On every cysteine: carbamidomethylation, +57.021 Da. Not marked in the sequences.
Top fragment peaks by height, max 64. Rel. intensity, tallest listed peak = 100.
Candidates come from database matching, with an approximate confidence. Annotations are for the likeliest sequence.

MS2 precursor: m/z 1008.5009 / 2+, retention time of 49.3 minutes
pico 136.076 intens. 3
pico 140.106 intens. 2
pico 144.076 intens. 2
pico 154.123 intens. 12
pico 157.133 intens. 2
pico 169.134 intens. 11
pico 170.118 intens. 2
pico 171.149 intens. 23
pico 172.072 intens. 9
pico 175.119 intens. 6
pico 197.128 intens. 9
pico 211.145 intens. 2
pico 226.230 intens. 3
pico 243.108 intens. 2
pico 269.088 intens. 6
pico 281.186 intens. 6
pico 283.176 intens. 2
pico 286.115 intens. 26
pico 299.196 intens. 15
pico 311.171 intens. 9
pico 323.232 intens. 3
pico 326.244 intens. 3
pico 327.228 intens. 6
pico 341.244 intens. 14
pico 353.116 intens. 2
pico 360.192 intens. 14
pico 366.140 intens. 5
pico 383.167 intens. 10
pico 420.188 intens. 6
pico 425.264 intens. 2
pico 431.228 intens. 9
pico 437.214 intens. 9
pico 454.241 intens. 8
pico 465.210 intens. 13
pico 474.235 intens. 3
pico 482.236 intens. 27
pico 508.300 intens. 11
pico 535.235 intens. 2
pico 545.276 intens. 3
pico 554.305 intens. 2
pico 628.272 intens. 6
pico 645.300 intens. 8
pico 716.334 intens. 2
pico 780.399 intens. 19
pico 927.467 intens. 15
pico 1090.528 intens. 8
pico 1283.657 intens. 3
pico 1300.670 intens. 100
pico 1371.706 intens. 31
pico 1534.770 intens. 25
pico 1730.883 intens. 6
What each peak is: y1 +R (175.12) | y3 +LH (425.26) | y4 +E (554.31) | y6 +PE (780.40) | y7 +F (927.47) | y8 +Y (1090.53) | y10 +PL (1300.67) | y11 +A (1371.71) | y12 +Y (1534.77) | y14 +PV (1730.88) | b1 +[+43.0058]-Q (172.07) | b2 +N (286.12) | b3 +P (383.17) | b4 +V (482.24) | b5 +Y (645.30) | b6 +A (716.33) | b2-17 (269.09) | b3-17 (366.14) | b4-17 (465.21) | b5-17 (628.27) | a1 (144.08) | a4 (454.24) | int PV-28 (169.13) | int PV (197.13) | int PL (211.15) | int NPV (311.17) | int PVY (360.19) | int PVYA (431.23) | int NPVY (474.24) | imm(Y) (136.08)
Call: [+43.0058]-QNPVYAPLYFPEELHR
Match probability: 0.85
Also possible: none in contention
Calculated monoisotopic mass: 2014.9901 Da
Error: -1.4 ppm
Explained intensity: 76%
Protein match: Heme oxygenase 1 (Hmox1, P14901)
Residues: 70-85
Taxon: Mus musculus

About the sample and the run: The origin of the sample is Mus musculus. Conditions of this sample: strain: NIH3T3; material: cell lysate; extract: biotinylated 20(S)-hydroxycholesterol probe pulldown. Digest: trypsin. How were the ions fragmented? By HCD.